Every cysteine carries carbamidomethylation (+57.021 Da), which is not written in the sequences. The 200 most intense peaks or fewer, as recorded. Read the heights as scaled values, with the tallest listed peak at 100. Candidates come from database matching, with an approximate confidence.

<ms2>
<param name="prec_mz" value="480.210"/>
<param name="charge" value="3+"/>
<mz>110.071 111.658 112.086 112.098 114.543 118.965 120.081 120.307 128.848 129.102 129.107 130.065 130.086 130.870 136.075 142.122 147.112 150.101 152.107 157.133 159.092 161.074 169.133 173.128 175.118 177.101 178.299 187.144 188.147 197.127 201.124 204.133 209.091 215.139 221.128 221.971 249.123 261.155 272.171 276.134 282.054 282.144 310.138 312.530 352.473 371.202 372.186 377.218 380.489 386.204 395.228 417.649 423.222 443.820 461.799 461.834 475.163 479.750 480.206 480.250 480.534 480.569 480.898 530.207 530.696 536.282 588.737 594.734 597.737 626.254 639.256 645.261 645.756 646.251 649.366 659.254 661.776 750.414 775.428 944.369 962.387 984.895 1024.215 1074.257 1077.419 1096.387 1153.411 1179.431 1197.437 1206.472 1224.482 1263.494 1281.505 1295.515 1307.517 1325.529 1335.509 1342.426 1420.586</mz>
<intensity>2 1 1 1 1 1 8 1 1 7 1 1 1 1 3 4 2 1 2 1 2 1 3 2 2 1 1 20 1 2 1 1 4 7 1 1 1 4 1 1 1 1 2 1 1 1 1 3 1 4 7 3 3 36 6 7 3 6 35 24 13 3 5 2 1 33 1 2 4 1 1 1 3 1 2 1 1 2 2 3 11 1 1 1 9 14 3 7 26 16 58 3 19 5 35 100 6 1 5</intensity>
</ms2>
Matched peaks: nothing assigned
Rank 1: no confident match
Neutral mass: 1437.608 Da

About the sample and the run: The sample is from Homo sapiens. Sample conditions: strain: Jurkat T cells with Raji B cells; material: cell lysate; extract: Strep-Tactin affinity purification of PD-1 complexes. Digestion was done with trypsin. Data acquired on Orbitrap Fusion Lumos. Multiply charged fragments may be listed at their singly charged m/z, since the data were charge-deconvoluted.